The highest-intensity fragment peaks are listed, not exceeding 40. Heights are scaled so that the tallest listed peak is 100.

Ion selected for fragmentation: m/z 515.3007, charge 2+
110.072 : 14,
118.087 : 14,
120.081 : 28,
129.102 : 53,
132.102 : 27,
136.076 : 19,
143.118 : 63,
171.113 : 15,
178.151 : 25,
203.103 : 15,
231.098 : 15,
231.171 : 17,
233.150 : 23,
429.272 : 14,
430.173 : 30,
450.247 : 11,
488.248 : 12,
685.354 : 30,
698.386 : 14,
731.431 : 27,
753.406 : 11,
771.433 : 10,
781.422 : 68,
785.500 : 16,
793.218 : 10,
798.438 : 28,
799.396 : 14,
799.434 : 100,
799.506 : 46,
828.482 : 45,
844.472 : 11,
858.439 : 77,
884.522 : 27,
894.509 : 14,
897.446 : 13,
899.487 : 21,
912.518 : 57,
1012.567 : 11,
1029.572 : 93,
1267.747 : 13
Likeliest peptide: TETRPLTLV (prob. 0.99)
Theoretical neutral mass: 1028.5866 Da
Precursor mass error: +0.2 ppm
Explained intensity: 36%
Species: Homo sapiens
Order not fixed by the main ion series: T1-E2, T3-R4, P5-L6
Fragment annotation: 799.434 (b7+), 781.422 (b7-H2O+), 912.518 (b8+), 799.506 (y7+), 884.522 (a8+), 231.171 (y2+), 203.103 (a2+), 231.098 (b2+), 698.386 (b6+), 118.087 (y1+), 894.509 (b8-H2O+), 488.248 (b4+), 771.433 (a7+)

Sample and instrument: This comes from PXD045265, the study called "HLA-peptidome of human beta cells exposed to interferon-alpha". The sample was obtained from Homo sapiens. Experimental condition: strain: ECN90 beta-cell line; material: pancreatic beta cells; treatment: interferon-alpha; fraction: even HPLC fractions pool. These peptides were analyzed without prior protease digestion. Instrument used: Q Exactive HF.